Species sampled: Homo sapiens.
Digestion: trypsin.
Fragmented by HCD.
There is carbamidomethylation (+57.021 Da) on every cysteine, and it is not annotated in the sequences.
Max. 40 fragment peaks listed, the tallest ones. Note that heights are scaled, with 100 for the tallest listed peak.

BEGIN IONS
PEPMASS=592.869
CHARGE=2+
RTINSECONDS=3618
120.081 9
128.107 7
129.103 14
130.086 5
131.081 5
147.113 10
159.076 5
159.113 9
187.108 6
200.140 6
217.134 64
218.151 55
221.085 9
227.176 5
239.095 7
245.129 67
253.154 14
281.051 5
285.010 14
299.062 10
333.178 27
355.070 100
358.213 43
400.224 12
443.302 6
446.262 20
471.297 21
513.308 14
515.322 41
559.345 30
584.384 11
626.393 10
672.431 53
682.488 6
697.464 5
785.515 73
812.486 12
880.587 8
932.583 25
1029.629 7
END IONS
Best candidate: (ac)-LPFLLILDAK - near certain
Explained intensity: 76%; Cleavages seen: 9 of 9; Taxon: Homo sapiens
Ion assignments: 147.11 is y1; 218.15 is y2; 333.18 is y3; 446.26 is y4; 559.35 is y5; 672.43 is y6; 785.52 is y7; 932.58 is y8; 1029.63 is y9; 515.32 is y9++; 253.15 is b2; 400.22 is b3; 513.31 is b4; 626.39 is b5; 129.10 is y1-H2O; 130.09 is y1-NH3; 200.14 is y2-H2O; 128.11 is a1; 217.13 is int PF-CO; 227.18 is int LL; 245.13 is int PF; 358.21 is int PFL; 471.30 is int PFLL; 584.38 is int PFLLI; 697.46 is int PFLLIL; 120.08 is F immonium